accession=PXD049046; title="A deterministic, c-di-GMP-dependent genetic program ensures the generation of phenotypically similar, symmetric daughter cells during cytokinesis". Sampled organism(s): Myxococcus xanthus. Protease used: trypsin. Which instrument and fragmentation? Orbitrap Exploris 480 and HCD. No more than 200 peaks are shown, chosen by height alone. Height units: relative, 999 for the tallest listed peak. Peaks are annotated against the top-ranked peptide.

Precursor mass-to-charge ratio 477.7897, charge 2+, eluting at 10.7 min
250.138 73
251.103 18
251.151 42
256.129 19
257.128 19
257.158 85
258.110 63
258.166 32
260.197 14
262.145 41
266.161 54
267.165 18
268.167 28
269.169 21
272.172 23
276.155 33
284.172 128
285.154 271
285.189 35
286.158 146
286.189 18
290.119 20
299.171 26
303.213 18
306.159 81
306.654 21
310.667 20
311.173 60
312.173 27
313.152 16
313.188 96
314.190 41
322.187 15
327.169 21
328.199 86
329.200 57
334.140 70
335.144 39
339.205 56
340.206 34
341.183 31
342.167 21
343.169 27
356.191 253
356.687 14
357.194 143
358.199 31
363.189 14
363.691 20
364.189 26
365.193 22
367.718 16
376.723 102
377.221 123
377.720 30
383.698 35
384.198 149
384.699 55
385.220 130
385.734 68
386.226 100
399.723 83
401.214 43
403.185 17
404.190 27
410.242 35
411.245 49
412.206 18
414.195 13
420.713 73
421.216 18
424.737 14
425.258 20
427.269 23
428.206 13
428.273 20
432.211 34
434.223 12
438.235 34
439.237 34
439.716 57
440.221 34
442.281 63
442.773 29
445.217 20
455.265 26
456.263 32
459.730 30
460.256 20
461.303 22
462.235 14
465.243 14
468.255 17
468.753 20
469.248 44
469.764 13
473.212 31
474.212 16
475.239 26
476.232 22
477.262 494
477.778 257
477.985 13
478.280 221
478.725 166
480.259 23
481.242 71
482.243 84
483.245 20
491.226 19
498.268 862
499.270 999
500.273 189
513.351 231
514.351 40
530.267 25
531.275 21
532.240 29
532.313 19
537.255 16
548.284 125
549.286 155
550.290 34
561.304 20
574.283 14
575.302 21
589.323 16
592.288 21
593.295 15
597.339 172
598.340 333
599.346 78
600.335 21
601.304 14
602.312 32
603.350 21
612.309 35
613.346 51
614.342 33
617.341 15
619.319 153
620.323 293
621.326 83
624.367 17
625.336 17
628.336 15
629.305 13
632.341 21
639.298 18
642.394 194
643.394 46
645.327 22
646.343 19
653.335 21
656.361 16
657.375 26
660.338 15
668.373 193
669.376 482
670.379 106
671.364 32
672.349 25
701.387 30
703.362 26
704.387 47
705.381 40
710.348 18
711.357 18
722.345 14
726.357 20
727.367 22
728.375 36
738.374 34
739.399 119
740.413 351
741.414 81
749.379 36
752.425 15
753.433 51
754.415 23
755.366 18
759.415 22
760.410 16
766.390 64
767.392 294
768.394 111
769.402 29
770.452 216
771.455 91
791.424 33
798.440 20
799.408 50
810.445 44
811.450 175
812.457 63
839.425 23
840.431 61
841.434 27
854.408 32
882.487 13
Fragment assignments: 303.213 -> y2 +RK, 513.351 -> y4 +PL, 642.394 -> y5 +E, 770.452 -> y6 +Q, 385.734 -> y6 2+, 313.188 -> b3 +ALQ, 286.189 -> y2-NH3, 753.433 -> y6-NH3, 376.723 -> y6-H2O 2+, 285.189 -> a3, 314.190 -> b3 isotope, 514.351 -> y4 isotope, 643.394 -> y5 isotope, 771.455 -> y6 isotope
Top hit: ALQEPLRK (confidence 0.90)
PTMs: none | Formula: C42H75N13O12 | Precursor mass error: -1.0 ppm | Cleavages seen: 4 of 7 | Protein: Chaperonin GroEL 1 (groEL1, Q1D3Y5) | Order not fixed by the main ion series: A1-L2, P5-L6, R7-K8
Probably co-isolated: AAAAAVPPER/2 at m/z 476.76, with 285.154 -> b4, 356.191 -> b5, 401.214 -> y3, 455.265 -> b6, 498.268 -> y4, 597.339 -> y5, 668.373 -> y6, 810.445 -> y8